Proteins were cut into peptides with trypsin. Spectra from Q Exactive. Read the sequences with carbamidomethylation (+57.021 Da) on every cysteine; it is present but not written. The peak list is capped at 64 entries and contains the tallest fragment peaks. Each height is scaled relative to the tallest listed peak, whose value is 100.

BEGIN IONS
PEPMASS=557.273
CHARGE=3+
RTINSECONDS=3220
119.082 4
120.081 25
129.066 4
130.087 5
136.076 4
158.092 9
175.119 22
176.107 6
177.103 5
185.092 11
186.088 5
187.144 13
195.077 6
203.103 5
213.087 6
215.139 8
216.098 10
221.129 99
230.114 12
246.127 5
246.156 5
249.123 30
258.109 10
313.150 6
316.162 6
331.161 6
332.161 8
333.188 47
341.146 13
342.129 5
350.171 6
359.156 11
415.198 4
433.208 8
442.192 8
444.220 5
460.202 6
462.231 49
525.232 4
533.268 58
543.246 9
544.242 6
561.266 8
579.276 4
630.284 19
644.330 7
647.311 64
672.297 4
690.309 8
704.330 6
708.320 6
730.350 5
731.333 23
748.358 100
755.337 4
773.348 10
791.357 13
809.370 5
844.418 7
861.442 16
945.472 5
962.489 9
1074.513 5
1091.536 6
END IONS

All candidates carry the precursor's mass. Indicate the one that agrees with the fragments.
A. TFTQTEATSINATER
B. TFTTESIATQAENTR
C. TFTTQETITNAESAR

TFTTQETITNAESAR (C). b and y ions with a match: 7 for A, 3 for B and 15 for C.

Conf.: 0.99
What each peak is: y_1 (175.119); y_2 (246.156); y_3 (333.188); y_4 (462.231); y_5 (533.268); y_6 (647.311); y_7 (748.358); y_8 (861.442); y_9 (962.489); y_10 (1091.536); b_2 (249.123); b_3 (350.171); b_5 (579.276); b_6 (708.320); b_7 (809.370); y_1-NH3 (158.092); y_3-NH3 (316.162); y_4-H2O (444.220); y_6-NH3 (630.284); y_7-H2O (730.350); y_7-NH3 (731.333); y_8-NH3 (844.418); y_9-NH3 (945.472); y_10-NH3 (1074.513); b_3-H2O (332.161); b_4-H2O (433.208); b_5-H2O (561.266); b_6-H2O (690.309); b_7-H2O (791.357); a_2 (221.129); internal-TT-H2O (185.092); internal-NA (186.088); internal-TI-CO (187.144); internal-TT (203.103); internal-TI (215.139); internal-TN (216.098); internal-TQ (230.114); internal-QE (258.109); internal-TTQ-H2O (313.150); internal-TTQ (331.161); internal-TQE-H2O (341.146); internal-TQE (359.156); internal-TTQE (460.202); imm F (120.081)